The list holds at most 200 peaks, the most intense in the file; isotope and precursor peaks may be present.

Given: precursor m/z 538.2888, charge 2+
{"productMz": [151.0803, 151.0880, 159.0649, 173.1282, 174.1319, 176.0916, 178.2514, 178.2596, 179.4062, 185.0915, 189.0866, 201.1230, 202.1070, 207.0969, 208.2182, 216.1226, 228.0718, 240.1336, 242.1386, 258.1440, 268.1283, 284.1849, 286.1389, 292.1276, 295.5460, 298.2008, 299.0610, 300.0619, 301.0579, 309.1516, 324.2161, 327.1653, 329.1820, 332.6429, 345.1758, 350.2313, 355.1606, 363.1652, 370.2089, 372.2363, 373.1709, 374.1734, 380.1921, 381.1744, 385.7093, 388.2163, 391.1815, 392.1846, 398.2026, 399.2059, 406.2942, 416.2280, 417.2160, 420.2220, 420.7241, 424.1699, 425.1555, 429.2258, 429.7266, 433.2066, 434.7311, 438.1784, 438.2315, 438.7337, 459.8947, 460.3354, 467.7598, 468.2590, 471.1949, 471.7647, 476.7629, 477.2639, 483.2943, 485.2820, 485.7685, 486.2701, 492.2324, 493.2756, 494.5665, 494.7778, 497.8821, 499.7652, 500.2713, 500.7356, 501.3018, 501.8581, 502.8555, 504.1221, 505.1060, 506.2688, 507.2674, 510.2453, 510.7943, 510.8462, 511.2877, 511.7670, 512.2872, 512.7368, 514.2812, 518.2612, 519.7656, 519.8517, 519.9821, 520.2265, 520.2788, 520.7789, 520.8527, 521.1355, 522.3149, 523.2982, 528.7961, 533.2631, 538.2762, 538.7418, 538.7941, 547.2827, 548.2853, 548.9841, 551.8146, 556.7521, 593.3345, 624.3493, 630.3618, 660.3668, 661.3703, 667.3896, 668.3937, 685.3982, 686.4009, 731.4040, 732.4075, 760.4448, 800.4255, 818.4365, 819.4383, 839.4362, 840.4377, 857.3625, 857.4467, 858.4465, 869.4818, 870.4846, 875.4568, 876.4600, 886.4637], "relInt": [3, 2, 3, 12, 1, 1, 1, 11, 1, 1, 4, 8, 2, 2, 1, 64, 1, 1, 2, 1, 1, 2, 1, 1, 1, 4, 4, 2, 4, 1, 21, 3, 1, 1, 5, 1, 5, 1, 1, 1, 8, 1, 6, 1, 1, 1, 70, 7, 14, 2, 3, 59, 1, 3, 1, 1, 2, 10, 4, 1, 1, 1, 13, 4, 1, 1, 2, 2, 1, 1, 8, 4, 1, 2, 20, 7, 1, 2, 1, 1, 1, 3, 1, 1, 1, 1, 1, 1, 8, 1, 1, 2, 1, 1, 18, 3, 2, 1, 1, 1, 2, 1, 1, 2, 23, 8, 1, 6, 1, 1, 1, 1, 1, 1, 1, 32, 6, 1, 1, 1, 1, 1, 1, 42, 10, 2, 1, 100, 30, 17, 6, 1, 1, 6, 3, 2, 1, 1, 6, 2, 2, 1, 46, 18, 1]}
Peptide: SLGSALRPSTS, probability 99%
Modified residues: none
Calculated monoisotopic mass: 1074.5669 Da
Precursor error: -3.6 ppm
Bonds covered: 9 of 10
Species: Homo sapiens
Measured neutral mass: 1074.563 Da
Stretches of unproven order: P8-S9
Ions assigned: 173.13 [a2], 174.13 [a2 M+1], 185.09 [int(PS)], 189.09 [y2-H2O], 201.12 [b2], 207.10 [y2], 240.13 [b3-H2O], 258.14 [b3], 268.13 [int(PST-H2O)], 286.14 [int(PST)], 327.17 [b4-H2O], 329.18 [int(LGSA)], 345.18 [b4], 373.17 [y4-H2O], 374.17 [y4-H2O M+1], 391.18 [y4], 392.18 [y4 M+1], 398.20 [b5-H2O], 399.21 [b5-H2O M+1], 429.23 [y9-H2O++], 429.73 [y9-H2O++ M+1], 438.23 [y9++], 438.73 [y9++ M+1], 476.76 [b10-H2O++], 477.26 [b10-H2O++ M+1], 485.77 [b10++], 486.27 [b10++ M+1], 494.78 [y10++], 511.29 [b6-H2O], 512.29 [b6-H2O M+1], 547.28 [y5], 548.29 [y5 M+1], 660.37 [y6], 661.37 [y6 M+1], 667.39 [b7-H2O], 668.39 [b7-H2O M+1], 685.40 [b7], 686.40 [b7 M+1], 731.40 [y7], 732.41 [y7 M+1], 800.43 [y8-H2O], 818.44 [y8], 819.44 [y8 M+1], 857.45 [y9-H2O], 858.45 [y9-H2O M+1], 869.48 [b9], 870.48 [b9 M+1], 875.46 [y9], 876.46 [y9 M+1]

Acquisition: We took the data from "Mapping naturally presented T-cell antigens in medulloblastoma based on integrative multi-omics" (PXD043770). Material from Homo sapiens was analysed. Experimental condition: material: brain tumor tissue; clinical group: medulloblastoma; extract: HLA class I immunoprecipitation (W6/32). These are peptides measured without any protease digest. Mass spectrometer Orbitrap Fusion Lumos, fragmentation CID.